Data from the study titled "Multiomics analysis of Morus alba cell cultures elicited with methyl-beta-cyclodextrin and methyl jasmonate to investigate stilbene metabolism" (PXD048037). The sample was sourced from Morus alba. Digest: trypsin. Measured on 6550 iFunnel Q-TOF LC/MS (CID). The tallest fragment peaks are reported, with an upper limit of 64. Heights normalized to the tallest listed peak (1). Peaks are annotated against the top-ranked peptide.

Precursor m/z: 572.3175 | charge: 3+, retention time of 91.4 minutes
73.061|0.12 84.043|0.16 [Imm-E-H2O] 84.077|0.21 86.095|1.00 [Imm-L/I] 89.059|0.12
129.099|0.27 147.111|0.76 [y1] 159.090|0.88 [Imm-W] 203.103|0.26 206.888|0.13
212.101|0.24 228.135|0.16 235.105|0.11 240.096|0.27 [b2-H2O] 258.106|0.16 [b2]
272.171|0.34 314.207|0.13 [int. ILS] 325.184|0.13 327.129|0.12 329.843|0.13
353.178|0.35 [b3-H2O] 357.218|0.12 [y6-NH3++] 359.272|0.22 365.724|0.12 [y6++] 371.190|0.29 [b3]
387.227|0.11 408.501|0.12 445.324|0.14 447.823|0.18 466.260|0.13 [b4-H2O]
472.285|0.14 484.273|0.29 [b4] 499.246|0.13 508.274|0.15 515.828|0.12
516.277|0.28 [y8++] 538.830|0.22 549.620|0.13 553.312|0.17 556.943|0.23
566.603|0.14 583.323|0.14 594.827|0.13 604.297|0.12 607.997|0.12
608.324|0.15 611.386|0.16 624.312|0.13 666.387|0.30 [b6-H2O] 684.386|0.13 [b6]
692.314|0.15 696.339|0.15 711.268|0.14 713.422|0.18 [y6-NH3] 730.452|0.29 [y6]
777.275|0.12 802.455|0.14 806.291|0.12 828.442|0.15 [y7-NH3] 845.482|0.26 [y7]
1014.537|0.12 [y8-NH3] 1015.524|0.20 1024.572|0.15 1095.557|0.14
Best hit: EQILSIWDK(+43.01)AEVIK [75%]; else EQILSIWDKAEVIK(+43.01) [10%]
From protein: fructokinase (L484_003616, W9RP12)
Residues: 190-203
Neutral mass: 1713.931 Da